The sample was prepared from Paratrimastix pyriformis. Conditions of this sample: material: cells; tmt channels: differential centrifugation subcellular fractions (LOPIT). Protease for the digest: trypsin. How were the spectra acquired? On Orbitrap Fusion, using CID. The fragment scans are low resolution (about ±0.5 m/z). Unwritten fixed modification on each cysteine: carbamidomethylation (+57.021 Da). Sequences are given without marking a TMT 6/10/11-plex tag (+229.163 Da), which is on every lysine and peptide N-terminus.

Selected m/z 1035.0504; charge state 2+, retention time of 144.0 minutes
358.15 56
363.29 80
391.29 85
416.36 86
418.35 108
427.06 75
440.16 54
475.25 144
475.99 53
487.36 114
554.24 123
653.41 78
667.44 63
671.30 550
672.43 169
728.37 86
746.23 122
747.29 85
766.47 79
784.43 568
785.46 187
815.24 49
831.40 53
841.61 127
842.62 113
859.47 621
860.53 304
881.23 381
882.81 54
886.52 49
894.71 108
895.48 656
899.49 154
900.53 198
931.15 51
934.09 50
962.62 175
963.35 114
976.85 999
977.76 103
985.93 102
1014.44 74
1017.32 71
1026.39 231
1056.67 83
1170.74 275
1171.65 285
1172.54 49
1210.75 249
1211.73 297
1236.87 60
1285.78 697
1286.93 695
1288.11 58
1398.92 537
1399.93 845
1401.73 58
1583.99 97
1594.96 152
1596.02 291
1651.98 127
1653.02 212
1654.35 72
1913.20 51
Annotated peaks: [(418.35, "y3"), (475.25, "y4"), (671.30, "y6"), (784.43, "y7"), (899.49, "y8"), (1014.44, "y9"), (1210.75, "y11"), (416.36, "b1"), (487.36, "b2"), (746.23, "b5"), (859.47, "b6"), (1170.74, "b9"), (1285.78, "b10"), (1398.92, "b11"), (1594.96, "b13"), (1651.98, "b14"), (976.85, "b16^2+"), (766.47, "y7-18"), (728.37, "b5-18"), (841.61, "b6-18"), (831.40, "a6"), (1026.39, "precursor-18^2+"), (672.43, "y6 13C"), (785.46, "y7 13C"), (860.53, "b6 13C"), (1286.93, "b10 13C")]
Peptide call: WAGTTLPVDDLPVGHYV
Match probability: 99%
Other possibilities: n/a
Modified residues: only the fixed ones
Molecular formula: C94[13C]4H146N21[15N]O27
Intensity explained: 58%
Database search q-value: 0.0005
Precursor neutral mass: 2068.086 Da
Stretches of unproven order: G3-T5, P7-V8, P12-V13, H15-Y16